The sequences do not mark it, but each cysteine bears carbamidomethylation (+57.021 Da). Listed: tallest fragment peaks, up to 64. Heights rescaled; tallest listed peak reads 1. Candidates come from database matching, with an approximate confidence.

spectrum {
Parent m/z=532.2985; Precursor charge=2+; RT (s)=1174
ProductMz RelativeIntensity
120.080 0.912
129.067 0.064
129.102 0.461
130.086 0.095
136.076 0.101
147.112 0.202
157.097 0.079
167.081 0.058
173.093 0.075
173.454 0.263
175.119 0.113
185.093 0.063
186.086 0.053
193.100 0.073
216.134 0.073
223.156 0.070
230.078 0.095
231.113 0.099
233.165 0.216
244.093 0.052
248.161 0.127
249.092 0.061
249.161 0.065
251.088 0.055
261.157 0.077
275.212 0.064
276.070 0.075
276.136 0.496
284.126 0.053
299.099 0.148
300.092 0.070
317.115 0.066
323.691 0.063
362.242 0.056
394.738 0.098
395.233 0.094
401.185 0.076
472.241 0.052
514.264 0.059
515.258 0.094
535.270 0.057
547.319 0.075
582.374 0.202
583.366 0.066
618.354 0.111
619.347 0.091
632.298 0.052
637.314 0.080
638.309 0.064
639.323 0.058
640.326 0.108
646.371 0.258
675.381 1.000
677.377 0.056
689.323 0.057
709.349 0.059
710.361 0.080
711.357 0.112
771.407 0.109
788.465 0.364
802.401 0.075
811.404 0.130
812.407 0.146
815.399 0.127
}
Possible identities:
1. GAFLGANASKK (almost certain, 99%)
Modifications: none
Molecular formula: C47H78N14O14
Monoisotopic mass: 1062.5822 Da
Matched intensity: 47%
Bond coverage: 8 of 10
Identified fragments: 147.11 = y1 +K; 275.21 = y2 +K; 362.24 = y3 +S; 547.32 = y5 +NA; 618.35 = y6 +A; 675.38 = y7 +G; 788.47 = y8 +L; 394.74 = y8++; 129.07 = b2 +GA; 276.14 = b3 +F; 129.10 = y1-H2O; 130.09 = y1-NH3; 186.09 = internal AN; 216.13 = internal SK; 120.08 = imm F

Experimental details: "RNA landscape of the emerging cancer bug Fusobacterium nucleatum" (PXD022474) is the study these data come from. Source species: Fusobacterium nucleatum subsp. nucleatum ATCC 23726. The sample: strain: ATCC 23726. Digested with trypsin. Fragmentation: HCD; instrument: Orbitrap Fusion.